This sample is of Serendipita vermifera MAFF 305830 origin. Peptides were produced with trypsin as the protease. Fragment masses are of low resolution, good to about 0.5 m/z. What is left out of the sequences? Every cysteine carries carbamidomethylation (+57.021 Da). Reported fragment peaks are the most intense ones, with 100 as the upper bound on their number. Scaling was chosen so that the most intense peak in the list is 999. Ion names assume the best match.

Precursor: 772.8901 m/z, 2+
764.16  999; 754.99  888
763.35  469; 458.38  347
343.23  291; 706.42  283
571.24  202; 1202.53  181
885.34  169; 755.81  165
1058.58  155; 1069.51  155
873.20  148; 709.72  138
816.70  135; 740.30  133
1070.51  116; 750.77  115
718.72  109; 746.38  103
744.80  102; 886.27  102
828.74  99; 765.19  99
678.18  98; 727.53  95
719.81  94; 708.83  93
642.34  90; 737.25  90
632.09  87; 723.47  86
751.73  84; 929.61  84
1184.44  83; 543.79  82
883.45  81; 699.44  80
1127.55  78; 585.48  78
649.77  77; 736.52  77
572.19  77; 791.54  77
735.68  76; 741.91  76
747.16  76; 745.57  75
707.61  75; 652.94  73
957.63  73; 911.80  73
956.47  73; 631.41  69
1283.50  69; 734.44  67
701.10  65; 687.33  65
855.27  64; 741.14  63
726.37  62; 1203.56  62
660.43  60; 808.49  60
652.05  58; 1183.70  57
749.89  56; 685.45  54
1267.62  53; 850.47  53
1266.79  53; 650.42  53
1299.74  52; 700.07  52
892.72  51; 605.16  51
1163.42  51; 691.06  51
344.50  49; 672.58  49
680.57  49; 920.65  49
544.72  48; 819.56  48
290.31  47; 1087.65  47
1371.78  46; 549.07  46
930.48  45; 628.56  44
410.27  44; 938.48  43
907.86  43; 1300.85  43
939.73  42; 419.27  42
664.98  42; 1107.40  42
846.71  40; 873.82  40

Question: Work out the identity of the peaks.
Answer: 343.23: y3+ | 458.38: y4+ | 571.24: y5+ | 885.34: y9+ | 1183.70: y13+ | 419.27: b4+ | 660.43: b7+ | 1087.65: b12+ | 1202.53: b13+ | 1299.74: b14+ | 642.34: b7-H2O+ | 956.47: b11-H2O+ | 1184.44: b13-H2O+ | 723.47: y15++ or y7-H2O+ | 1069.51: y11+ or b12-H2O+ | 764.16: parent-H2O++ | 572.19: y5+ isotope | 886.27: y9+ isotope | 1203.56: b13+ isotope | 1300.85: b14+ isotope

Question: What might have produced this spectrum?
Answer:
1. VFDGGPSGSGILDPAR (secure)

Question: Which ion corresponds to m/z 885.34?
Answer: mz=885.34; ion=y9+; description=the last 9 residues (GSGILDPAR), charge 1+